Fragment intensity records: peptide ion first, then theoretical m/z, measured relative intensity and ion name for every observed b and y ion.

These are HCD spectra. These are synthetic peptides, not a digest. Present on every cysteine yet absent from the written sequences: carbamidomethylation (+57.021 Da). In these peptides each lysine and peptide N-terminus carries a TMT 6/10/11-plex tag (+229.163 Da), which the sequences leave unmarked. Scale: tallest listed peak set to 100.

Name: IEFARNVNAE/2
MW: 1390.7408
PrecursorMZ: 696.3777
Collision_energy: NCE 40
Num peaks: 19
148.0604 26 y1
219.0975 29 y2
333.1405 7 y3
343.2543 68 b1
423.7554 50 b5++
472.2969 100 b2
480.7769 33 b6++
530.3110 11 b7++
587.3325 51 b8++
619.3653 90 b3
622.8511 8 b9++
690.4024 74 b4
702.3529 13 y6
773.3900 16 y7
846.5035 5 b5
920.4584 43 y8
960.5464 4 b6
1049.5011 29 y9
1173.6577 4 b8

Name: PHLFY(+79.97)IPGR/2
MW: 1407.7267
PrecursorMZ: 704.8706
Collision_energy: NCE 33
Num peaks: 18
175.1190 69 y1
232.1404 16 y2
329.1932 100 y3
362.7208 9 b4++
442.2773 13 y4
464.2819 65 b2
484.2357 82 b5++
540.7777 13 b6++
577.3660 50 b3
617.8148 7 b8++
685.3069 19 y5
724.4344 33 b4
832.3753 62 y6
945.4594 48 y7
967.4641 48 b5
1080.5481 65 b6
1082.5183 26 y8
1234.6223 32 b8

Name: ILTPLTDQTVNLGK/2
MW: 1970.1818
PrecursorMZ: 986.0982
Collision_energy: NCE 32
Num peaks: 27
343.2543 58 b1
376.2757 13 y1
433.2972 32 y2
456.3383 61 b2
546.3813 15 y3
557.3860 100 b3
660.4242 26 y4
707.9088 10 y11++
758.4326 3 y12++
759.4926 9 y5
767.5228 10 b5
860.5403 9 y6
868.5705 6 b6
983.5975 16 b7
988.5989 19 y7
1103.6259 8 y8
1111.6560 4 b8
1204.6735 9 y9
1212.7037 4 b9
1311.7721 4 b10
1317.7576 3 y10
1414.8103 45 y11
1425.8151 4 b11
1515.8580 12 y12
1538.8992 3 b12
1595.9205 1 b13
1628.9420 11 y13

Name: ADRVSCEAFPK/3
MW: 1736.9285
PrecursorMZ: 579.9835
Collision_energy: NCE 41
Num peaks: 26
237.1679 23 y2++
286.6713 15 b3++
301.2073 3 b1
310.7021 1 y3++
336.2055 1 b4++
376.2757 34 y1
379.7216 3 b5++
416.2343 14 b2
459.7369 4 b6++
473.3285 100 y2
524.2582 33 b7++
559.7767 23 b8++
572.3354 2 b3
620.3969 10 y3
633.3109 10 b9++
661.8580 7 y9++
681.8373 1 b10++
691.4340 8 y4
758.4358 1 b5
820.4766 2 y5
980.5073 1 y6
1047.5090 9 b7
1067.5393 2 y7
1118.5461 7 b8
1166.6077 2 y8
1265.6146 7 b9

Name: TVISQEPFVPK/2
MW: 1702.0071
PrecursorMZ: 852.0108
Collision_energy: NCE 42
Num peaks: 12
331.2179 65 b1
376.2757 22 y1
430.2863 61 b2
473.3285 100 y2
543.3704 28 b3
572.3969 5 y3
630.4024 14 b4
758.4610 10 b5
816.5181 4 y5
887.5035 13 b6
984.5563 2 b7
1131.6248 2 b8

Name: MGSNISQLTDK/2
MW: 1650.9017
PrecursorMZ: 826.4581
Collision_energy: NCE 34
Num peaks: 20
361.2107 24 b1
376.2757 100 y1
418.2321 10 b2
491.3027 16 y2
505.2642 12 b3
592.3503 24 y3
619.3071 37 b4
705.4344 17 y4
732.3912 25 b5
819.4232 16 b6
833.4930 8 y5
920.5250 27 y6
947.4818 19 b7
1033.6091 5 y7
1060.5658 12 b8
1147.6520 4 y8
1161.6135 5 b9
1234.6841 3 y9
1276.6405 22 b10
1291.7056 10 y10

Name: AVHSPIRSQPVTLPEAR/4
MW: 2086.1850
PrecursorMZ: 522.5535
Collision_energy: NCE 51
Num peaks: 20
175.1190 37 y1
236.6293 2 y4++
246.1561 39 y2
269.1710 10 b3++
301.2073 100 b1
312.6870 7 b4++
361.2133 5 b5++
375.1987 7 y3
400.2757 73 b2
417.7554 1 b6++
472.2514 18 y4
495.8059 4 b7++
537.3347 12 b3
539.3220 2 b8++
585.3355 3 y5
603.3513 2 b9++
624.3667 9 b4
686.3832 4 y6
834.5035 1 b6
882.5043 2 y8

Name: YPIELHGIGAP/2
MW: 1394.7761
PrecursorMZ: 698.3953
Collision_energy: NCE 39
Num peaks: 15
116.0706 6 y1
187.1077 2 y2
393.2336 18 b1
490.2863 2 b2
491.7816 44 b6++
520.2924 100 b7++
551.2936 1 y6
576.8344 9 b8++
603.3704 7 b3
605.3451 34 b9++
640.8636 5 b10++
732.4130 51 b4
845.4970 65 b5
982.5559 3 b6
1039.5774 2 b7

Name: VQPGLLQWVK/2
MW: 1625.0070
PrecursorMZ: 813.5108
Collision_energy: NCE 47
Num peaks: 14
329.2386 100 b1
376.2757 53 y1
457.2972 64 b2
475.3441 23 y2
508.3287 1 y6++
554.3500 2 b3
611.3714 20 b4
661.4235 12 y3
724.4555 15 b5
789.4821 4 y4
837.5396 6 b6
902.5661 2 y5
965.5981 3 b7
1169.7244 1 y8

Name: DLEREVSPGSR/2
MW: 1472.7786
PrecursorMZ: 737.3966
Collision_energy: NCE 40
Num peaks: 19
175.1190 100 y1
262.1510 6 y2
319.1725 6 y3
345.1971 71 b1
416.2252 42 y4
436.7374 4 b5++
444.2383 17 y8++
458.2812 23 b2
503.2572 23 y5
508.7596 5 y9++
529.7876 6 b7++
565.3016 70 y10++
587.3238 30 b3
602.3256 30 y6
650.3408 14 b10++
731.3682 26 y7
743.4249 8 b4
872.4675 11 b5
971.5359 4 b6

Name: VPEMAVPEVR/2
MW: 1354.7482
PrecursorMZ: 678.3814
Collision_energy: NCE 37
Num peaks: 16
175.1190 37 y1
274.1874 28 y2
329.2386 73 b1
500.2827 20 y4
514.2657 2 y9++
555.3340 9 b3
599.3511 5 y5
670.3882 7 y6
686.3745 8 b4
757.4116 21 b5
801.4287 17 y7
856.4800 16 b6
930.4713 5 y8
1027.5240 100 y9
1082.5753 5 b8
1181.6438 2 b9